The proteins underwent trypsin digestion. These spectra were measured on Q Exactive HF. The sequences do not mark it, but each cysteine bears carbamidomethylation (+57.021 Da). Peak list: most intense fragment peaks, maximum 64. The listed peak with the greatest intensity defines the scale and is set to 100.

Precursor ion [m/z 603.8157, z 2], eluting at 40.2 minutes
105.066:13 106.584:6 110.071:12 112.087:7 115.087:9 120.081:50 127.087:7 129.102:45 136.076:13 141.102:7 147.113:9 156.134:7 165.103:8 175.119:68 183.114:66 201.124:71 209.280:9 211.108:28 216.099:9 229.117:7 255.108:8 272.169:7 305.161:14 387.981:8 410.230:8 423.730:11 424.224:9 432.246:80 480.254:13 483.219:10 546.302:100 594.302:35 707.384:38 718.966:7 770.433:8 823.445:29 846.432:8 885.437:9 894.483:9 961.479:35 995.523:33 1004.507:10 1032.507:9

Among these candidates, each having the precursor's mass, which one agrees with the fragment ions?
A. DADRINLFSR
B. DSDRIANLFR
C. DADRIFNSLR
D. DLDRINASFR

Select D (DLDRINASFR).

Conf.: very high, 99%
Fragment assignments:
| m/z | ion |
|---|---|
| 175.119 | y1 |
| 480.254 | y4 |
| 594.302 | y5 |
| 707.384 | y6 |
| 432.246 | y7 2+ |
| 546.302 | y9 2+ |
| 229.117 | b2 |
| 885.437 | b8 |
| 1032.507 | b9 |
| 305.161 | y2-NH3 |
| 423.730 | y7-NH3 2+ |
| 961.479 | y8-NH3 |
| 211.108 | b2-H2O |
| 483.219 | b4-NH3 |
| 201.124 | a2 |
| 112.087 | immonium R-NH3 |
| 120.081 | immonium F |